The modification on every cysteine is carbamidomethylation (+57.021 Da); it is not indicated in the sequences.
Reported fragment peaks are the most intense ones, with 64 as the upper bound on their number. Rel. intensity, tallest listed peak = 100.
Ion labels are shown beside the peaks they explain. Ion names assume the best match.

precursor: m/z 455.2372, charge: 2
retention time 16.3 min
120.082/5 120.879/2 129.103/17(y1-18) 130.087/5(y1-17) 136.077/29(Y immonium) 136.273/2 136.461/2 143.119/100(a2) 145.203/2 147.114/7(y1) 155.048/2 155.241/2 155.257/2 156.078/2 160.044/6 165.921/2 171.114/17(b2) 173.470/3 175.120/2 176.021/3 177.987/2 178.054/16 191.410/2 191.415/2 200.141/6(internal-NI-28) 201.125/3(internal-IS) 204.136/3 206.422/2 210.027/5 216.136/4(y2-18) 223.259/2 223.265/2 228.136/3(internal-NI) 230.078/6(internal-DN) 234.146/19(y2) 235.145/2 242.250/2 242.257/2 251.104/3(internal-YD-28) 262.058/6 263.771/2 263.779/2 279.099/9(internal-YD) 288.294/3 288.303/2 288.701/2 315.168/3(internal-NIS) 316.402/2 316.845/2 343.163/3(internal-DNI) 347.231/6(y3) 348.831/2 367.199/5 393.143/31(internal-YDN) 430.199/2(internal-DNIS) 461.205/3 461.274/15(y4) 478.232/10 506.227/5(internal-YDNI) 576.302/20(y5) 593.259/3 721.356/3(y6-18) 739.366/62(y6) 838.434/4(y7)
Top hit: AVYDNISK (very high, 99%)
Mass error: -0.5 ppm; Intensity explained: 75%; Bonds covered: 7 of 7; From protein: Pyruvate:ferredoxin (Flavodoxin) oxidoreductase (nifJ, Q1Q552); Location: 384-391; Species: Kuenenia stuttgartiensis; Neutral mass: 908.460 Da

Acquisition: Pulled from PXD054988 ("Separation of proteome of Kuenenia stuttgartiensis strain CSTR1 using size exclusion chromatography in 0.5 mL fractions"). Species sampled: Candidatus Kuenenia stuttgartensis. Cell extract of the anammox bacterium Kuenenia stuttgartiensis strain CSTR1 was separated by size exclusion chromatography into 0.5 mL fractions. Each fraction and the crude extract were analysed by shotgun proteomics to map protein elution profiles. Sample details: run type: fraction series; strain: CSTR1; material: cell extract; extract: size exclusion fraction F3 (0.5 mL); fraction: F3. The digesting enzyme was trypsin. Mass spectrometer Orbitrap Fusion, fragmentation HCD.